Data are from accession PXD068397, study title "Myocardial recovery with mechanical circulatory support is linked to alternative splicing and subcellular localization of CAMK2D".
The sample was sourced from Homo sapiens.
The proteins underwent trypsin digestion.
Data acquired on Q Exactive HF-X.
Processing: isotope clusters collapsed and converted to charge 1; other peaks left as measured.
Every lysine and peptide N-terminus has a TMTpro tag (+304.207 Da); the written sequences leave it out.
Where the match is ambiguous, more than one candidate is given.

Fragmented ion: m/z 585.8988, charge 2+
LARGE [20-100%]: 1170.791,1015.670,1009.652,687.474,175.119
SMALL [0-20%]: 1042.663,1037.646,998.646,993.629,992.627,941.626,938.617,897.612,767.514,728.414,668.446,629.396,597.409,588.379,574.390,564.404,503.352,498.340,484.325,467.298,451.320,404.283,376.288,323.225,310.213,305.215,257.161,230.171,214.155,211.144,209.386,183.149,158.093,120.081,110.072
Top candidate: VVALPLVR
Probability correct: 99%
Modifications: only the fixed ones; Chemical formula: C49[13C]7H100N12[15N]2O12; Calculated mass: 1169.7821 Da; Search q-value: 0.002; Species: Homo sapiens; Measured neutral mass: 1169.783 Da
Peaks accounted for: 175.119 [y1]; 484.325 [y4]; 597.409 [y5]; 668.446 [y6]; 767.514 [y7]; 404.283 [b1]; 503.352 [b2]; 574.390 [b3]; 687.474 [b4]; 897.612 [b6]; 158.093 [y1-NH3]; 257.161 [y2-NH3]; 467.298 [y4-NH3]; 376.288 [a1]; 1170.791 [p]; 310.213 [internal PLV]; 305.215 [cleaved tag]